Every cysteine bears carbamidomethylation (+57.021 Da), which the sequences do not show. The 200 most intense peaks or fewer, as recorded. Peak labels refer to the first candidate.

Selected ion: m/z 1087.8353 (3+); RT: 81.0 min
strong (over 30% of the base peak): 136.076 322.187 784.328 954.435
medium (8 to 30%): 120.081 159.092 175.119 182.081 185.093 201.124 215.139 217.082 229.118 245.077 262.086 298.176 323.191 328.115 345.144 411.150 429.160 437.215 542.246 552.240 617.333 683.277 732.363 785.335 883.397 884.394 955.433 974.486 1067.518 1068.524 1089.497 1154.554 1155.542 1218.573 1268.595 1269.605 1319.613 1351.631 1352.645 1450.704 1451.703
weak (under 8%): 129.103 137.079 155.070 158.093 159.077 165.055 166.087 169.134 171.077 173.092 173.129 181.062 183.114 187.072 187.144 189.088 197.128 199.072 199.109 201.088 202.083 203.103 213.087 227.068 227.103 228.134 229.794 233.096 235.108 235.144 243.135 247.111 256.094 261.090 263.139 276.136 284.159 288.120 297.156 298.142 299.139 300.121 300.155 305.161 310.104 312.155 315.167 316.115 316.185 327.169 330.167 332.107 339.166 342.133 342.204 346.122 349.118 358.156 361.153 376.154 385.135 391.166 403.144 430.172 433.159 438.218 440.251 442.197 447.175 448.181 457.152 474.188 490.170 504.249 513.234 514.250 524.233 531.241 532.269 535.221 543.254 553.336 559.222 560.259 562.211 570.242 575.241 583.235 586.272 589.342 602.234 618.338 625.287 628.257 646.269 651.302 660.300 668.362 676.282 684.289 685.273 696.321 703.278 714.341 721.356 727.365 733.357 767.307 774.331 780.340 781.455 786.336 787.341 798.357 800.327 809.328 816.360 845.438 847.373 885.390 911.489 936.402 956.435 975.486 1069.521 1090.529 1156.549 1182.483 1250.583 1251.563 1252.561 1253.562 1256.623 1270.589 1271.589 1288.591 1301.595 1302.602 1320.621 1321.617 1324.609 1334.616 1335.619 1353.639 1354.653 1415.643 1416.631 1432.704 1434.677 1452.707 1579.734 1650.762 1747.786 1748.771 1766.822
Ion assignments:
322.187	y(2)
784.328	y(6)
954.435	y(8)
883.397	y(7)
437.215	y(3)
1067.518	y(9)
245.077	ED internal
955.433	y(8) 13C
1268.595	y(11)
1351.631	y(12)-CH4SO
617.333	b(5)
328.115	DET-H2O internal
732.363	b(6)
175.119	y(1)
785.335	y(6) 13C
201.124	SL internal
229.118	DL internal
323.191	y(2) 13C
1154.554	y(10)
120.081	immonium F
1269.605	y(11) 13C
884.394	y(7) 13C
217.082	ED-CO internal
1352.645	y(12)-CH4SO 13C
1068.524	y(9) 13C
215.139	TI internal
974.486	b(8)
683.277	y(5)
552.240	y(4)
1451.703	y(13)-CH4SO 13C
262.086	M(ox)N internal
1450.704	y(13)-CH4SO
1319.613	b(11)
956.435	y(8) 13C2
1301.595	b(11)-H2O
376.154	M(ox)DL internal
1415.643	y(12)
1251.563	y(11)-NH3
651.302	b(11)-H2O++
845.438	b(7)
187.144	TI-CO internal
660.300	b(11)++
316.115	DAE internal
668.362	b(6)-CH4SO
714.341	b(6)-H2O
349.118	M(ox)NS internal
187.072	DA internal
315.167	NSL internal
1353.639	y(12)-CH4SO 13C2
247.111	VM(ox) internal
504.249	b(4)
346.122	DET internal
173.129	SL-CO internal
312.155	TID-H2O internal
975.486	b(8) 13C
786.336	y(6) 13C2
305.161	y(2)-NH3
342.204	DLI internal
201.088	AE internal
330.167	TID internal
243.135	LE internal
885.390	y(7) 13C2
297.156	NSL-H2O internal
553.336	b(5)-CH4SO
438.218	y(3) 13C
1432.704	b(12)
158.093	y(1)-NH3
618.338	b(5) 13C
159.077	DA-CO internal
1320.621	b(11) 13C
197.128	TI-H2O internal
202.083	NS internal
1302.602	b(11)-H2O 13C
300.155	IDA internal
442.197	y(7)++
440.251	b(4)-CH4SO
233.096	TM internal
1250.583	y(11)-H2O
1069.521	y(9) 13C2
787.341	y(6) 13C3
173.092	AE-CO internal
1253.562	y(11)-NH3 13C2
1747.786	b(15)
767.307	y(6)-NH3
1321.617	b(11) 13C2
361.153	VM(ox)N internal
227.068	ED-H2O internal
589.342	a(5)
535.221	y(4)-NH3
1452.707	y(13)-CH4SO 13C2
183.114	SL-H2O internal
276.136	b(2)
391.166	b(3)
1354.653	y(12)-CH4SO 13C3
1579.734	y(14)-CH4SO
1252.561	y(11)-NH3 13C
327.169	b(3)-CH4SO
Rank 1: KM(ox)DLIDLEDETIDAEVM(ox)NSLAVTMDDFR
Confidence: 99%
Mods: oxidation on M2 and oxidation on M17; Precursor mass error: +2.0 ppm; Backbone bonds with an ion: 22 of 27; Protein match: Transitional endoplasmic reticulum ATPase (VCP, P55072); Position in protein: 426-453; Organism: Homo sapiens; Order not shown by the fragments: K1-M2, D9-T11, D13-E15

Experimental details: The sample comes from Homo sapiens. The peptides result from digestion with trypsin. Acquired on Q Exactive Plus with HCD.